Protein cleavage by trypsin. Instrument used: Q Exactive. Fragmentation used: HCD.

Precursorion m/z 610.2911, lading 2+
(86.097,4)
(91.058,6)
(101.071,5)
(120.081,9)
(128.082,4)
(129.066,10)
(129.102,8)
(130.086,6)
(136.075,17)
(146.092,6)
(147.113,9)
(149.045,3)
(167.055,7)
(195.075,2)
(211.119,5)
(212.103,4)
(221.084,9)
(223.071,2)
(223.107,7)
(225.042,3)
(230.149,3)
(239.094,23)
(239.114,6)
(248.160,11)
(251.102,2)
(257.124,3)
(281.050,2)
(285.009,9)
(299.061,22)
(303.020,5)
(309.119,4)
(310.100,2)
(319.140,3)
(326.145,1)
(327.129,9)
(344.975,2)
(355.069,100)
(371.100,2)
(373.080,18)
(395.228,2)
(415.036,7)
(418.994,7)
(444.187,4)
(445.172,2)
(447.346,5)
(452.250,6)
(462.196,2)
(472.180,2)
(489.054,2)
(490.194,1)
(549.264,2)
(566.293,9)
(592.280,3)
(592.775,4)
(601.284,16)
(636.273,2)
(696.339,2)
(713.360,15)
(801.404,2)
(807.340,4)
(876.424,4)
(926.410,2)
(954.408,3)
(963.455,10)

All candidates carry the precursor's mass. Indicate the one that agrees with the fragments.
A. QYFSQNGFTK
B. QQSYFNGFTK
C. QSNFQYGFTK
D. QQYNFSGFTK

B, sequence QQSYFNGFTK.

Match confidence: firm, 99%
Fragment annotation: a1 at 101.071, immonium F at 120.081, y1-H2O at 129.102, y1-NH3 at 130.086, immonium Y at 136.075, y1 at 147.113, y2-H2O at 230.149, b2-H2O at 239.114, y2 at 248.160, b2 at 257.124, int FNG at 319.140, b3-H2O at 326.145, b3-NH3 at 327.129, y3 at 395.228, y4 at 452.250, b4-NH3 at 490.194, y5-NH3 at 549.264, y5 at 566.293, prec-H2O++ at 601.284, b5-H2O at 636.273, y6-NH3 at 696.339, y6 at 713.360, b7-H2O at 807.340, y7 at 876.424, b8-H2O at 954.408, y8 at 963.455